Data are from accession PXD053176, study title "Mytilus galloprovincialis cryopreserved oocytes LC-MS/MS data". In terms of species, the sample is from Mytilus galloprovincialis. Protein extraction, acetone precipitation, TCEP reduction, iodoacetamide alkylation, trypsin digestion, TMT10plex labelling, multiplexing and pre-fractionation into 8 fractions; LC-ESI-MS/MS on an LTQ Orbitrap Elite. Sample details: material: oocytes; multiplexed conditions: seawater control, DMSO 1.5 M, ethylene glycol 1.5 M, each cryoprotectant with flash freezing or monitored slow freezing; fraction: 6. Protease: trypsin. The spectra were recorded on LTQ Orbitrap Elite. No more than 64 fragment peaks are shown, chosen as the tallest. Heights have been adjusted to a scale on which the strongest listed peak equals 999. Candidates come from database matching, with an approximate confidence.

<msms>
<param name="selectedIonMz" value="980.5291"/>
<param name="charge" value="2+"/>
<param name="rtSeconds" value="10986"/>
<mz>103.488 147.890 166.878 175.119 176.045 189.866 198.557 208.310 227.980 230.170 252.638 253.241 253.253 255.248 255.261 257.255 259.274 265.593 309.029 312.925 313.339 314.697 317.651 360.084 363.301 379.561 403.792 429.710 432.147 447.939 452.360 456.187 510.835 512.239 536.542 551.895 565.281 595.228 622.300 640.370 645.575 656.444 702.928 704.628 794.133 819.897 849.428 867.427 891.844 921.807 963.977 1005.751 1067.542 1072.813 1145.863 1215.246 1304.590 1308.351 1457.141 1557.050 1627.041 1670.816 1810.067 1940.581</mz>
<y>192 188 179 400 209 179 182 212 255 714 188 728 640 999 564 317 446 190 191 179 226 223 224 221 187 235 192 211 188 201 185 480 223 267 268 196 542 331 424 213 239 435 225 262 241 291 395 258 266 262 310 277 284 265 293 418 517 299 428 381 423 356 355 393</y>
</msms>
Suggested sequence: (tmt)-YGDGLNPWGDIIAIAR [very likely]
Mods: a TMT 6/10/11-plex tag on the N-terminus; Calculated monoisotopic mass: 1959.0417 Da; Explained intensity: 14%; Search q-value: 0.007; Stretches of unproven order: Y1-D3, L5-N6, P7-D10, I11-A15
Annotation: 175.119 y1 | 230.170 tag ion | 565.281 b3 | 622.300 b4 | 656.444 y6 | 849.428 b6